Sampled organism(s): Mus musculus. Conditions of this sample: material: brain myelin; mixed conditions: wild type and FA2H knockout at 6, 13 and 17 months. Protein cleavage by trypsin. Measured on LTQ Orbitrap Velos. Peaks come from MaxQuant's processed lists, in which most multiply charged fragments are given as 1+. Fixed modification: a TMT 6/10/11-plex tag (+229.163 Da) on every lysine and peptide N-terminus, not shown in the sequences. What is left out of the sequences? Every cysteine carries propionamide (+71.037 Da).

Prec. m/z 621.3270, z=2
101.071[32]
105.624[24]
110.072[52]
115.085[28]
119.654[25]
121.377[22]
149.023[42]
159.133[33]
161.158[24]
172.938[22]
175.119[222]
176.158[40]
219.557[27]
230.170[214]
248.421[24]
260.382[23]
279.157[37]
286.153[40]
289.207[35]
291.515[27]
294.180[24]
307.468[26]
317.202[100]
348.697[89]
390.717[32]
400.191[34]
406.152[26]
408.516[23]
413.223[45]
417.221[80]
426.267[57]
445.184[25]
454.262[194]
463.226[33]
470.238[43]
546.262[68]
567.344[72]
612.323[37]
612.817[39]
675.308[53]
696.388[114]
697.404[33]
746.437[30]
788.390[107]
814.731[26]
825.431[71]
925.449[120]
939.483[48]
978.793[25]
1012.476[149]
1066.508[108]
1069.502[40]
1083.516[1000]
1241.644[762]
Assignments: 175.119 -> y1; 417.221 -> y3; 546.262 -> y4; 675.308 -> y5; 788.390 -> y6; 925.449 -> y7; 463.226 -> y7²⁺; 317.202 -> b1; 454.262 -> b2; 567.344 -> b3; 696.388 -> b4; 348.697 -> b4²⁺; 825.431 -> b5; 413.223 -> b5²⁺; 470.238 -> b6²⁺; 286.153 -> y2-NH3; 400.191 -> y3-NH3; 289.207 -> a1; 426.267 -> a2; 612.323 -> parent-H2O²⁺; 612.817 -> parent-NH3²⁺; 1241.644 -> parent; 101.071 -> immonium Q; 110.072 -> immonium H; 230.170 -> tag ion
Call: SHIEENQR [99%]
PTMs: only the fixed ones | Chemical formula: C48[13C]4H85N16[15N]O18 | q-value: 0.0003 | From protein: Regulator of microtubule dynamics protein 3 (Rmdn3, Q3UJU9) | Location: 128-135 | Precursor neutral mass: 1240.639 Da | Residues the ladder does not order: none